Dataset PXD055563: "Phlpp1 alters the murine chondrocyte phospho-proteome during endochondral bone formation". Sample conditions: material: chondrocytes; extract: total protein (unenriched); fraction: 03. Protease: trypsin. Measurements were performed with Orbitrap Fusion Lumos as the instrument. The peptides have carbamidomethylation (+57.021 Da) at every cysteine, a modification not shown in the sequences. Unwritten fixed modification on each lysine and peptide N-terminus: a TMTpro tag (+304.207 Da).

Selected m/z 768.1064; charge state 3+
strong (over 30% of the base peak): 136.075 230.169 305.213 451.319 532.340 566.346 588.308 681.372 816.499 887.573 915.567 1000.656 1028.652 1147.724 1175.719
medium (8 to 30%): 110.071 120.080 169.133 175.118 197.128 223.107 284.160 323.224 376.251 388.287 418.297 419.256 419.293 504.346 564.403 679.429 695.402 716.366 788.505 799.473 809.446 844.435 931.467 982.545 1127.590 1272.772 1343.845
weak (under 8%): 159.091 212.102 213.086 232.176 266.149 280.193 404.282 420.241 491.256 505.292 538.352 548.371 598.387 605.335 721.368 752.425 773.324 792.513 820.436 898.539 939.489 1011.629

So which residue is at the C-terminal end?
Lysine, i.e. K.

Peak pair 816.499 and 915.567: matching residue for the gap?
That is a gap of 99.068, so it matches valine (V) (residue mass 99.068).

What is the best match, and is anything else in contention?
RLNQVIFPVSYN(deam)DK
Reliability: almost certain

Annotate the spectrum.
120.080 → F immonium
136.075 → Y immonium
169.133 → internal PV-CO
197.128 → internal PV
266.149 → internal PVS-H2O
284.160 → internal PVS
305.213 → intact tag
451.319 → y1
566.346 → y2
681.372 → y3
788.505 → a4
799.473 → b4-NH3
816.499 → b4
844.435 → y4
887.573 → a5
898.539 → b5-NH3
915.567 → b5
931.467 → y5
1000.656 → a6
1011.629 → b6-NH3
1028.652 → b6
1127.590 → y7
1147.724 → a7
1175.719 → b7
1272.772 → b8

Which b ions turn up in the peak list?
b4, b5, b6, b7 and b8.

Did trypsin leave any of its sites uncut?
Yes: after R1 (1 in all).

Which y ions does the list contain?
y1, y2, y3, y4, y5 and y7.

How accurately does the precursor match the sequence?
The calculated m/z is 768.1065, so the error is -0.2 ppm.